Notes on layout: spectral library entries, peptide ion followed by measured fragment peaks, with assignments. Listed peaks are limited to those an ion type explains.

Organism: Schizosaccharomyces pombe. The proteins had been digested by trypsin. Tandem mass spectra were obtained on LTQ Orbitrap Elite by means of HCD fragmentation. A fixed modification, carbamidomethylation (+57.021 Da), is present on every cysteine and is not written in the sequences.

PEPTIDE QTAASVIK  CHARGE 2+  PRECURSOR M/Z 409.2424
129.102 5 y1-H2O
130.086 5 y1-NH3
143.081 1 int(AA)
147.113 17 y1
202.119 2 a2
212.103 2 b2-H2O
213.087 5 b2-NH3
230.114 3 b2
260.197 10 y2
284.124 5 b3-NH3
285.684 2 y6-H2O²⁺
294.689 4 y6²⁺
345.213 2 y7²⁺
355.160 5 b4-NH3
359.264 4 y3
400.237 100 prec-H2O²⁺
400.729 3 prec-NH3²⁺
441.207 2 b5-H2O
442.194 2 b5-NH3
446.297 22 y4
517.334 21 y5
540.277 8 b6-H2O
588.372 32 y6
653.363 5 b7-H2O
689.419 7 y7
Probability: 0.99

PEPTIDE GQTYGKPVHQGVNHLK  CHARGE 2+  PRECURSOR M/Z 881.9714
129.102 5 y1-H2O
186.087 8 b2
186.123 6 int(GK)
260.197 3 y2
269.125 5 b3-H2O
287.135 12 b3
349.186 9 int(YGK)
397.255 5 y3
432.186 12 b4-H2O
489.210 4 b5-H2O
490.194 2 b5-NH3
507.221 7 b5
511.301 7 y4
617.302 2 b6-H2O
628.860 5 y11²⁺
635.314 12 b6
657.378 8 y12²⁺
667.390 9 y6
683.848 2 b13²⁺
732.374 2 b7
738.902 14 y13²⁺
743.867 2 b14-NH3²⁺
752.376 21 b14²⁺
778.413 3 y7-NH3
789.431 15 y14²⁺
795.435 15 y7
799.913 2 b15-H2O²⁺
800.410 5 b15-NH3²⁺
808.918 48 b15²⁺
831.437 7 b8
872.966 36 prec-H2O²⁺
873.462 100 prec-NH3²⁺
932.508 12 y8
968.493 8 b9
1031.580 2 y9
1096.550 7 b10
1111.600 3 y10-NH3
1128.626 76 y10
1252.645 5 b12
1256.700 2 y11
1313.739 9 y12
1366.690 6 b13
1503.735 3 b14
1577.828 3 y14
Probability: 0.99

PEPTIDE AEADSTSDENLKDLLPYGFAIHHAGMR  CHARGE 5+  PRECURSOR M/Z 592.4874
120.080 3 imm(F)
173.092 26 a2
187.071 4 int(AD)
193.097 24 int(YG-CO)
201.087 33 b2
221.092 23 int(YG)
233.129 7 int(PY-CO)
261.122 4 int(PY)
272.124 6 b3
286.142 4 y5²⁺
354.668 4 y6²⁺
387.150 5 b4
434.215 4 y4
446.730 5 y8²⁺
452.892 92 y12³⁺
470.298 3 int(LKDL)
520.264 8 y9²⁺
548.776 47 y10²⁺
571.279 7 y5
630.308 34 y11²⁺
678.834 100 y12²⁺
688.793 28 b13²⁺
708.339 9 y6
736.334 4 b14-H2O²⁺
736.822 5 b14-NH3²⁺
745.335 11 b14²⁺
766.375 4 y20³⁺
795.396 11 y21³⁺
801.869 5 b15²⁺
829.073 3 y22³⁺
858.092 7 y23³⁺
1376.570 7 b13
Probability: 0.99

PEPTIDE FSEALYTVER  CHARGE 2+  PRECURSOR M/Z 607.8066
120.081 48 imm(F)
136.075 3 imm(Y)
173.092 2 int(EA-CO)
175.119 6 y1
185.129 1 int(AL)
189.088 2 int(SE-CO)
199.072 2 int(SE-H2O)
201.087 6 int(EA)
207.113 28 a2
217.082 3 int(SE)
217.098 15 b2-H2O
235.108 32 b2
270.109 2 int(SEA-H2O)
288.119 14 int(SEA)
296.162 1 int(EAL-H2O)
304.161 4 y2
314.173 2 int(EAL)
334.175 2 y5²⁺
346.140 24 b3-H2O
348.194 1 int(ALY)
364.150 16 b3
390.717 2 y6²⁺
401.203 6 int(SEAL)
403.230 8 y3
407.192 3 a4
417.178 5 b4-H2O
435.187 23 b4
490.757 2 y8²⁺
504.277 37 y4
520.277 8 a5
525.268 2 y9-H2O²⁺
530.258 5 b5-H2O
534.271 2 y9²⁺
548.271 6 b5
598.799 6 prec-H2O²⁺
649.331 3 y5-H2O
667.341 100 y5
683.343 1 a6
693.324 1 b6-H2O
711.333 2 b6
762.417 1 y6-H2O
780.424 63 y6
851.461 63 y7
962.491 3 y8-H2O
980.505 50 y8
1049.527 4 y9-H2O
1067.535 36 y9
Probability: 0.99

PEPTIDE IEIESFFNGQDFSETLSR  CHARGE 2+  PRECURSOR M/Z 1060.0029
175.119 12 y1
215.139 18 a2
243.134 99 b2
262.151 28 y2
312.154 6 int(IES-H2O)
330.164 10 int(IES)
346.140 4 int(ESF-H2O)
354.165 4 int(EIE-H2O)
356.218 30 b3
364.151 5 int(ESF)
372.176 14 int(EIE)
375.235 15 y3
457.268 8 a4
476.282 26 y4
477.236 6 int(IESF)
485.260 29 b4
554.280 12 b5-H2O
572.297 21 b5
605.325 15 y5
674.345 5 y6-H2O
691.365 7 a6
692.359 34 y6
701.349 19 b6-H2O
719.362 19 b6
774.362 5 y13²⁺
817.875 6 y14²⁺
839.426 26 y7
848.414 5 b7-H2O
866.427 12 b7
873.882 5 y15-NH3²⁺
882.399 6 y15²⁺
929.935 7 y16-H2O²⁺
930.430 12 y16-NH3²⁺
938.941 17 y16²⁺
954.452 42 y8
980.470 8 b8
1037.497 5 b9
1050.999 12 prec-H2O²⁺
1051.494 24 prec-NH3²⁺
1082.511 16 y9
1139.531 71 y10
1165.547 5 b10
1236.548 9 y11-NH3
1253.573 84 y11
1383.619 12 y12-NH3
1400.642 100 y12
1530.685 5 y13-NH3
1547.714 39 y13
1617.714 9 y14-NH3
1634.743 54 y14
1746.763 6 y15-NH3
1763.792 24 y15
1876.879 6 y16
Probability: 0.99